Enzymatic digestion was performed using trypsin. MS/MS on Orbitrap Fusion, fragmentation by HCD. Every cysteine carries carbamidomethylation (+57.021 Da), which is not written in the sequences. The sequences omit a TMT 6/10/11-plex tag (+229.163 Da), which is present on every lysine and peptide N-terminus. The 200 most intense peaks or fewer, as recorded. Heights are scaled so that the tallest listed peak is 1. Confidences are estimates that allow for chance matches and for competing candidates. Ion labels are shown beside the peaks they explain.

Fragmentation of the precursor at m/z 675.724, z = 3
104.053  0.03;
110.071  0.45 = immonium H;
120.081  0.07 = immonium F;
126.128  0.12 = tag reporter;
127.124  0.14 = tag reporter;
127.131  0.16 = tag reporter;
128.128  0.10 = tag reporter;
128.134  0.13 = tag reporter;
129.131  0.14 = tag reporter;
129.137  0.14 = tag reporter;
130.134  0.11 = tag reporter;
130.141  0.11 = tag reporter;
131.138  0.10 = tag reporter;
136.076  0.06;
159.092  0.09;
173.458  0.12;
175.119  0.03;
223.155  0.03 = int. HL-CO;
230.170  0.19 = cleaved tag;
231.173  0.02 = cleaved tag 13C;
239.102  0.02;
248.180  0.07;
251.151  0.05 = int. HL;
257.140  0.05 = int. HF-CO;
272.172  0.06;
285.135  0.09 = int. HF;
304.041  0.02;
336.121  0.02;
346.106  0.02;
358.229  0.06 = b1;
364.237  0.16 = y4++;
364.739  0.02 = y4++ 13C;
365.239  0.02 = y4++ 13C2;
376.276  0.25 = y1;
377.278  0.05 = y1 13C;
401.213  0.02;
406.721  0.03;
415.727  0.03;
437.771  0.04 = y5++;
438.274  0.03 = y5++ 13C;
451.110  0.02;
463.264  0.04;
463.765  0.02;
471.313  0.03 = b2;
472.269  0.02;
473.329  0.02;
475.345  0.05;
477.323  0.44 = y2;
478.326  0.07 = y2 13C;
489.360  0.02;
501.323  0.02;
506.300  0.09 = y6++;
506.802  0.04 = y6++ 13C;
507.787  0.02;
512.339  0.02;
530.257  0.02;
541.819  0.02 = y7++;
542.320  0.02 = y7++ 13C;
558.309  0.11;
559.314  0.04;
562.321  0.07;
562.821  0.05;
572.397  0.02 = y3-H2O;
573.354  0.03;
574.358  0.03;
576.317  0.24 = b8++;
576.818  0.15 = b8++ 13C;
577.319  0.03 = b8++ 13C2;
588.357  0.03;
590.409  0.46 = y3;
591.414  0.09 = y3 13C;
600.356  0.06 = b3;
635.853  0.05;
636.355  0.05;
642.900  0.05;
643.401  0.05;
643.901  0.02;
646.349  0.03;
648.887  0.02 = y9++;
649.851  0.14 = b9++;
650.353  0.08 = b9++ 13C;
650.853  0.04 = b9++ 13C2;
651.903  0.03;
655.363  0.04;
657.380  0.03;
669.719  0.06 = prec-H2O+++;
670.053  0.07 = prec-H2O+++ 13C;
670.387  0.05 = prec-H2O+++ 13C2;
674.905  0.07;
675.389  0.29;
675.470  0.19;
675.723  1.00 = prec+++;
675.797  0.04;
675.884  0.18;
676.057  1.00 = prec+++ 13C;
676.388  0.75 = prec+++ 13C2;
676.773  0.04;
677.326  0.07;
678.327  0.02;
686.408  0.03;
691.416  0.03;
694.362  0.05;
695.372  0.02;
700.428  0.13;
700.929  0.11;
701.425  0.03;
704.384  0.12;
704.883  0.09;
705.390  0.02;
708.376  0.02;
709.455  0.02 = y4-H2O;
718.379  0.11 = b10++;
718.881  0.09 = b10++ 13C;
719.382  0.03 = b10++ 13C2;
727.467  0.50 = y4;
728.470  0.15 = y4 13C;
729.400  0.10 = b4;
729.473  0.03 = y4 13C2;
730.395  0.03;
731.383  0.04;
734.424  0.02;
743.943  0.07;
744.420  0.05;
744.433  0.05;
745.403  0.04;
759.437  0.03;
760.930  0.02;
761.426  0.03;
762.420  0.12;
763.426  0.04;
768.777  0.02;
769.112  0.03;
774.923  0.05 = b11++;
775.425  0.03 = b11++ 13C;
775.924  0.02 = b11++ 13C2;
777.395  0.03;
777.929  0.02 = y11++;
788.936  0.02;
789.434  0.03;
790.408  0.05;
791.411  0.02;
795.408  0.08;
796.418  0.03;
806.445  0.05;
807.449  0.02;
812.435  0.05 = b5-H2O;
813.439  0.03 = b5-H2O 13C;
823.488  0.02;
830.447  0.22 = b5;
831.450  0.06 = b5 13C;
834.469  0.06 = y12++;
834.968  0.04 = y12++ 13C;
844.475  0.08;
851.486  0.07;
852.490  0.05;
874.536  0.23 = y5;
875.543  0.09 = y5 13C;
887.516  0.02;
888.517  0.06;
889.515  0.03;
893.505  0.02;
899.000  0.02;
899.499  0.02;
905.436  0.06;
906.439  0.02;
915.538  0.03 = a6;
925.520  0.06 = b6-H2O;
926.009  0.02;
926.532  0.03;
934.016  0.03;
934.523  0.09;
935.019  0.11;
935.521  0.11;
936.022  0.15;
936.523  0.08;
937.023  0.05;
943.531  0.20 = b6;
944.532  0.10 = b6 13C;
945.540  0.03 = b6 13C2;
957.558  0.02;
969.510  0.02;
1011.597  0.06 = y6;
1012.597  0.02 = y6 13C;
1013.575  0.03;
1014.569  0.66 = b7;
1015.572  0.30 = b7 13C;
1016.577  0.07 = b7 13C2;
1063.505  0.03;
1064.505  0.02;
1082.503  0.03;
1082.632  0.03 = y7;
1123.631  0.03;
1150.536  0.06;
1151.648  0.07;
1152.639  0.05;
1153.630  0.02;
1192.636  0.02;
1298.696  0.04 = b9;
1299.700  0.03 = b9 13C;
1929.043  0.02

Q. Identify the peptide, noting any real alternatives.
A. {"QIEETLAHFHLTK": "very strong, 99%"}
Likely interfering peptide: LSASSSISSADLFEEPR, charge 3, m/z 675.68; its peaks: 175.119 y1 | 272.172 y2 | 401.213 y3 | 501.323 b3 | 530.257 y4 | 588.357 b4 | 675.389 b5 | 677.326 y5 | 762.420 b6 | 790.408 y6 | 905.436 y7 | 1063.505 y9 | 1150.536 y10